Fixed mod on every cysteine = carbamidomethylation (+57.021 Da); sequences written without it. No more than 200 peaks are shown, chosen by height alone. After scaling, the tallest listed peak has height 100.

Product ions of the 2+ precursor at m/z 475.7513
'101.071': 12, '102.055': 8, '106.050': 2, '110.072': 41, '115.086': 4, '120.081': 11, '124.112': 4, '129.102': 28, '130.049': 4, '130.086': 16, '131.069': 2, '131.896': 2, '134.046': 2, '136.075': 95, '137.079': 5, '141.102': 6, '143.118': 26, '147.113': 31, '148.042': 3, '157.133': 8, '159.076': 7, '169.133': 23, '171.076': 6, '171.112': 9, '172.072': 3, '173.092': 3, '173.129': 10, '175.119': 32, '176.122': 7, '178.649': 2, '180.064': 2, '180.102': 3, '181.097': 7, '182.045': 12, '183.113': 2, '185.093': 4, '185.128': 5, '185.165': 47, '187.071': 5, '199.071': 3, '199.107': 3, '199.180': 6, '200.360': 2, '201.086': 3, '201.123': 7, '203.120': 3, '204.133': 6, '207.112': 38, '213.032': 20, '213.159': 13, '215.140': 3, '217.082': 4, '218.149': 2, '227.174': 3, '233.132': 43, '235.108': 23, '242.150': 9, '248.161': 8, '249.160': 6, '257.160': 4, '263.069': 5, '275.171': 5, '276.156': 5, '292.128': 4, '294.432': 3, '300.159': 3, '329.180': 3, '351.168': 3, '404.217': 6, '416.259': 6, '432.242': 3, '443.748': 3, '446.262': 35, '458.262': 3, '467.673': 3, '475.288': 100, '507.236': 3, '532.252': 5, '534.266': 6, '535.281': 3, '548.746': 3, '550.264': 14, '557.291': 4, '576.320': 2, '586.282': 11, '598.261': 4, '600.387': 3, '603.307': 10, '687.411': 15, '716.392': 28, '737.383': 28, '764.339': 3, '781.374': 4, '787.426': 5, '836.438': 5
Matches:
- YALQAEAGK [high, 99%]
Elemental formula: C42H67N11O14
Calculated mass: 949.4869 Da
Taxon: Danio rerio
Neutral mass: 949.488 Da
Residues the ladder does not order: Q4-A5
Identified fragments: immonium Y at 136.075, a2 at 207.112, y1 at 147.113, y1-H2O at 129.102, y7 at 716.392, b2 at 235.108, y1-NH3 at 130.086, immonium Q at 101.071, y6-NH3 at 586.282, y6 at 603.307, immonium E at 102.055, y2 at 204.133, y4 at 404.217, y8 at 787.426, y3 at 275.171, immonium Y isotope at 137.079, y3-H2O at 257.160

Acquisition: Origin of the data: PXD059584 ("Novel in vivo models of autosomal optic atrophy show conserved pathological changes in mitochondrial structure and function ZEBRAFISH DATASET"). Derived from Danio rerio. Sample details: material: larval heads. The protein sample was treated with trypsin for digestion. For these measurements the instrument was Q Exactive. Multiply charged fragments may be listed at their singly charged m/z, since the data were charge-deconvoluted.